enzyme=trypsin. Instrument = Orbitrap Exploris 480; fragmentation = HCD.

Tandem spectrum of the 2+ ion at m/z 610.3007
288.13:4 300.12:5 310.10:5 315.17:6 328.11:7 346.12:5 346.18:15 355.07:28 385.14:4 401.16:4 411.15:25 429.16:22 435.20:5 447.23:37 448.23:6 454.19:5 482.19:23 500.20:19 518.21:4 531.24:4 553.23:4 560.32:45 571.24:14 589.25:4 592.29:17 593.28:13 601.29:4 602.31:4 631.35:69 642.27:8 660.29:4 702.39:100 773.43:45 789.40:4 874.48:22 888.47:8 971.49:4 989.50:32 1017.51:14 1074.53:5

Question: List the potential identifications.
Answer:
  ETDTAAAITGNR: very high, 99%

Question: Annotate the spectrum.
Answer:
702.39,y7
631.35,y6
560.32,y5
773.43,y8
447.23,y4
989.50,y10
874.48,y9
429.16,b4-H2O
500.20,b5-H2O
346.18,y3
571.24,b6-H2O
642.27,b7-H2O
328.11,b3-H2O
315.17,internal-TAAA
346.12,b3
518.21,b5
971.49,y10-H2O
589.25,b6
660.29,b7

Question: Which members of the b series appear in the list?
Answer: b3, b5, b6 and b7.

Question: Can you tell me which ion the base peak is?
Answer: For m/z 702.39, the assignment is y7: the last 7 residues (AAITGNR), charge 1+.